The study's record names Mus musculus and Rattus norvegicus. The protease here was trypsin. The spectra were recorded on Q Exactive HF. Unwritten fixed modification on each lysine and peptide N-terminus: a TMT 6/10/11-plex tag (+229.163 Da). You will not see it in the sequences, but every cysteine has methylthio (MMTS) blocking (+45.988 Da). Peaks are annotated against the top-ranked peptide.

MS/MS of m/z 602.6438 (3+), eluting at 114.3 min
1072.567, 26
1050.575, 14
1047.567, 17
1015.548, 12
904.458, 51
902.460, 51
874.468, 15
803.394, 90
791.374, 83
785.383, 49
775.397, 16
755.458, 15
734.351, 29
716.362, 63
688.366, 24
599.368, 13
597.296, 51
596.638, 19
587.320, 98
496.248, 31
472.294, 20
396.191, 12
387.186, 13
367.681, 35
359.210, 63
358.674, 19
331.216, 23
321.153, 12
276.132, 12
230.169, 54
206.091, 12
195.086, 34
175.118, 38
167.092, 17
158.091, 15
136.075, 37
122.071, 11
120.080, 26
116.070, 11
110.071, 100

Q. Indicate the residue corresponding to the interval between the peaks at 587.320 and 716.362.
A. Difference 129.042, in line with glutamate (E) (residue mass 129.043).

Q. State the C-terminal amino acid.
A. Arginine, R.

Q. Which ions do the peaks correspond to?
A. [(110.071, "immonium H"), (136.075, "immonium Y"), (158.091, "y1-NH3"), (167.092, "internal GH-CO"), (175.118, "y1"), (195.086, "internal GH"), (230.169, "whole tag"), (321.153, "y2-NH3"), (331.216, "a1"), (358.674, "y6-H2O++"), (359.210, "b1"), (367.681, "y6++"), (387.186, "y7-H2O++"), (396.191, "y7++"), (472.294, "b2"), (496.248, "y4"), (587.320, "b3"), (596.638, "precursor-H2O+++"), (597.296, "y5"), (688.366, "a4"), (716.362, "b4"), (734.351, "y6"), (775.397, "a5"), (785.383, "b5-H2O"), (791.374, "y7"), (803.394, "b5"), (874.468, "a6"), (902.460, "b6"), (904.458, "y8"), (1015.548, "b7"), (1072.567, "b8")]

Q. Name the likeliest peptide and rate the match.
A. EIDESVLGHTGTYR (prob. 99%)

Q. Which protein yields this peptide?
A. Mitochondrial import inner membrane translocase subunit TIM44 (Timm44, O35094, Rattus norvegicus), residues 190 to 203.

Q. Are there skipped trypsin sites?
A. No.

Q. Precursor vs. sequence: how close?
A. The theoretical value, m/z 602.6459, yields a relative error of -3.5 ppm.